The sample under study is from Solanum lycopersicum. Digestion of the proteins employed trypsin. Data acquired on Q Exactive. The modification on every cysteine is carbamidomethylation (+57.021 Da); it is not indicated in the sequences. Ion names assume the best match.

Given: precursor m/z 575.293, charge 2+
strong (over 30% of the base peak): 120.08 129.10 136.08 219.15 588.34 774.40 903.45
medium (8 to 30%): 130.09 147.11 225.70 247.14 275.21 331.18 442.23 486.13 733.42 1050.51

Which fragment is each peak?
120.08,immonium F
129.10,y1-H2O
130.09,y1-NH3
147.11,y1
219.15,a2
247.14,b2
442.23,int PSKE
588.34,y5
774.40,y7
903.45,y8
1050.51,y9

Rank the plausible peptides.
VFEADPSKEK
Reliability: confident, 98%

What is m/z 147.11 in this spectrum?
The ion y1 gives the peak at m/z 147.11; it corresponds to the last residue (K), charge 1+.